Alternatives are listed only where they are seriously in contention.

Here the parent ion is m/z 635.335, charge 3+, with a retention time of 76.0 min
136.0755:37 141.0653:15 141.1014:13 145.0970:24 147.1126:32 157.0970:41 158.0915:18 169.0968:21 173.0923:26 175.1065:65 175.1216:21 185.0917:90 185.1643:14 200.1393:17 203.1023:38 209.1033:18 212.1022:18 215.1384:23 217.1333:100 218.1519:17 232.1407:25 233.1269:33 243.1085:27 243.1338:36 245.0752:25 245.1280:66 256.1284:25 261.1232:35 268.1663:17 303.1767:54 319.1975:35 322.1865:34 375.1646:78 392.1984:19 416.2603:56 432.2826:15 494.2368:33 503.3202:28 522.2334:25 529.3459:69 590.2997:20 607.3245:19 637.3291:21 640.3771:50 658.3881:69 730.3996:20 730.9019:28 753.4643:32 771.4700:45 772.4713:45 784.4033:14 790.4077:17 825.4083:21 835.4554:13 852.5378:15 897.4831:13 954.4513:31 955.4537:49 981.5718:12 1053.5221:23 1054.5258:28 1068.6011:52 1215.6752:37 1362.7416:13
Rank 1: TTAGNPFFSEVLHAITAK
Estimated confidence: 99%
Mods: none
Molecular formula: C87H134N22O26
Theoretical neutral mass: 1902.9840 Da
Intensity explained: 35%
Bond coverage: 14 of 17
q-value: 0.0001
Protein's organism: Escherichia coli
Observed mass: 1902.983 Da
Residues the ladder does not order: A3-N5
Interpreted peaks: 147.1126 is y1; 175.1065 is a2; 185.0917 is b2-H2O; 200.1393 is y2-H2O; 203.1023 is b2; 218.1519 is y2; 243.1085 is int AGN; 256.1284 is b3-H2O; 319.1975 is y3; 322.1865 is int LHA; 392.1984 is int PFF; 432.2826 is y4; 503.3202 is y5; 640.3771 is y6; 730.3996 is y13++; 730.9019 is y13++ 13C; 753.4643 is y7; 784.4033 is b15-H2O++; 852.5378 is y8; 981.5718 is y9; 1068.6011 is y10; 1215.6752 is y11; 1362.7416 is y12

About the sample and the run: The material is from Escherichia coli. Proteins were digested with trypsin. Recorded with HCD fragmentation (instrument: Q Exactive).